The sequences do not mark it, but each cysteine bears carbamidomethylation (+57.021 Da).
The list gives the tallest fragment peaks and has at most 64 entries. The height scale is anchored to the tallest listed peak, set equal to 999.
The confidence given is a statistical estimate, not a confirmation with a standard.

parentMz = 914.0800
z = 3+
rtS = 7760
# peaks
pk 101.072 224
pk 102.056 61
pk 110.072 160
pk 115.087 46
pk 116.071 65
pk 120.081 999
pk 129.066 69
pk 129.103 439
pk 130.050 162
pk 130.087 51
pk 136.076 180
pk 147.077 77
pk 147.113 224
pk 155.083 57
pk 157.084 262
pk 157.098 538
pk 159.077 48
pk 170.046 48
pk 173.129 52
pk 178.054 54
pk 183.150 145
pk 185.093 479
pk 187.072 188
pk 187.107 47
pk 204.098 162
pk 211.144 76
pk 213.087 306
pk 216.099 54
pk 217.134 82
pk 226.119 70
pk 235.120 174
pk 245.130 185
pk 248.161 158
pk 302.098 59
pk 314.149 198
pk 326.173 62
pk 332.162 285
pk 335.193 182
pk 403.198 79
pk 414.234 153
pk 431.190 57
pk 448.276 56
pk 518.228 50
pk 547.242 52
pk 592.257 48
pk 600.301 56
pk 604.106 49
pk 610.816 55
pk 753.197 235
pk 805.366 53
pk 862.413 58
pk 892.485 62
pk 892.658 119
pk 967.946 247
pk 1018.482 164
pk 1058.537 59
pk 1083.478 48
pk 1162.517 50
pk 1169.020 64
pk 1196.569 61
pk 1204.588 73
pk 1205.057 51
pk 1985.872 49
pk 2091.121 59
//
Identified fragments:
147.113	y1 +K
248.161	y2 +T
335.193	y3 +S
448.276	y4 +I
805.366	y13^2+
967.946	y16^2+ +PDI
1018.482	y17^2+ +T
1169.020	y20^2+ +DGE
185.093	b2 +SP
332.162	b3 +F
403.198	b4 +A
518.228	b5 +D
129.103	y1-18
130.087	y1-17
116.071	y2-17^2+
314.149	b3-18
157.098	a2
159.077	internal AD-28
187.072	internal AD
213.087	internal PD
217.134	internal PF-28
245.130	internal PF
302.098	internal DGE
326.173	internal PDI
431.190	internal PFAD
102.056	imm. E
120.081	imm. F
Possible sequences: {"SPFADGETPDICMDNIRENEISTK as its M+1 isotope": 0.90}
Formula: C113H179N31O44S2
Theoretical neutral mass: 2738.2164 Da
Bond coverage: 11 of 23
From protein: Protein EVI2B (EVI2B, P34910)
Location: 242-265
Neutral mass: 2739.218 Da (M+1 peak)

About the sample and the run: Species of origin: Homo sapiens. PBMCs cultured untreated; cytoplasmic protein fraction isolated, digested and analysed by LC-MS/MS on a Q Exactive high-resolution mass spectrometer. The sample: material: peripheral blood mononuclear cells; treatment: untreated control; extract: cytoplasmic proteins; method: LC-MS/MS, Q Exactive. Digestion enzyme: trypsin. Dissociation method: HCD.